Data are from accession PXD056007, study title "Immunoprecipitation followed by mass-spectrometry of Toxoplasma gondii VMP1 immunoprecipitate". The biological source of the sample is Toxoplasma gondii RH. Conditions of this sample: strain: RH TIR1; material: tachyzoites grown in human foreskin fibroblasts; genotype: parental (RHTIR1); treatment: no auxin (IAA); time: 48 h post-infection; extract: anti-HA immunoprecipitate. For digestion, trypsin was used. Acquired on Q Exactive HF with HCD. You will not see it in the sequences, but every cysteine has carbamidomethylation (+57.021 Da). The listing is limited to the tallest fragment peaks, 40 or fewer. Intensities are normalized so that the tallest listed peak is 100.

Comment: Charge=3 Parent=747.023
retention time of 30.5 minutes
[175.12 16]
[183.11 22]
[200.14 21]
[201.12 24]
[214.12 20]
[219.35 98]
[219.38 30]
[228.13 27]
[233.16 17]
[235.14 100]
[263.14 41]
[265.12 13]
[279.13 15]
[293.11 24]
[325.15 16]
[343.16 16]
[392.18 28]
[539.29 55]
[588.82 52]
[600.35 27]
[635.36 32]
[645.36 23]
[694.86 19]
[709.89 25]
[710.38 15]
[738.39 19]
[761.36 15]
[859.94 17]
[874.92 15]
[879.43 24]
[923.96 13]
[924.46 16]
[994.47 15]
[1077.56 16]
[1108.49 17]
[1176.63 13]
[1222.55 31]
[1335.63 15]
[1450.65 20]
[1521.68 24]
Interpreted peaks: 635.36 (y5); 879.43 (y7 +ED); 994.47 (y8 +D); 1108.49 (y9 +N); 1222.55 (y10 +N); 1335.63 (y11 +L); 1450.65 (y12 +D); 1521.68 (y13 +A); 761.36 (y13++); 874.92 (y15++ +NL); 924.46 (y16++ +V); 263.14 (b2 +VY); 392.18 (b3 +E); 235.14 (a2); 325.15 (int. EVN-H2O); 343.16 (int. EVN)
Proposed peptide: VYEVNLADLNNDEDQGFRK, near certain, 99%
Elemental formula: C96H147N27O35 | Calculated monoisotopic mass: 2238.0553 Da | Matched intensity: 41% | Bonds covered: 11 of 18 | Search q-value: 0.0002 | Source protein: Small ribosomal subunit protein eS1 (BN1205_022930, B9PGG2) | Taxon: Toxoplasma gondii